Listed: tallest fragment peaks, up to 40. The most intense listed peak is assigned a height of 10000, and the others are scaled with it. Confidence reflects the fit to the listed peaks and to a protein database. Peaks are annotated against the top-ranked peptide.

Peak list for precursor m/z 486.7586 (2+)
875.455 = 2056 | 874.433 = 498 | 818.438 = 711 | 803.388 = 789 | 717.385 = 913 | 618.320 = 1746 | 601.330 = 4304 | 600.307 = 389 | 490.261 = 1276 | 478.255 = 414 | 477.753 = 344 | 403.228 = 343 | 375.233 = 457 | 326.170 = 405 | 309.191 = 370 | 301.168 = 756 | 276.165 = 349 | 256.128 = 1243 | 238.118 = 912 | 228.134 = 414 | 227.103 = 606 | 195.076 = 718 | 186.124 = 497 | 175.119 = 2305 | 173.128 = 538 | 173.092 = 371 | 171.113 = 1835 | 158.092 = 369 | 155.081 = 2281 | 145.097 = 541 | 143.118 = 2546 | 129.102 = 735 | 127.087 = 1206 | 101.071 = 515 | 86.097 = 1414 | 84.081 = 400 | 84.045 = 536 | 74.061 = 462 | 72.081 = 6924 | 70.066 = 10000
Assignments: 175.119 = y1, 403.228 = y3, 490.261 = y4, 618.320 = y5, 717.385 = y6, 818.438 = y7, 875.455 = y8, 155.081 = b2, 256.128 = b3, 158.092 = y1-NH3, 600.307 = y5-H2O, 238.118 = b3-H2O, 127.087 = a2, 228.134 = a3, 477.753 = precursor-H2O²⁺, 70.066 = immonium P, 72.081 = immonium V, 74.061 = immonium T, 84.045 = immonium E-H2O, 101.071 = immonium Q, 478.255 = precursor-H2O²⁺ 13C
Suggested sequence: PGTVQSVER
Confidence in the match: 99%
Modifications: none; Bond coverage: 7 of 8; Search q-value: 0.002; Source protein: Glycerol operon regulatory protein (MSMEG_6757, A0R727); Position in protein: 2-10; Protein's organism: Mycolicibacterium smegmatis; Precursor neutral mass: 971.503 Da

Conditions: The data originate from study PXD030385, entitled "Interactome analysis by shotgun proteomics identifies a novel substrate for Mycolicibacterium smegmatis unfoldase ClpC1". Organism(s): Mycolicibacterium smegmatis MC2 155. Digestion enzyme: trypsin. Instrument used: Q Exactive.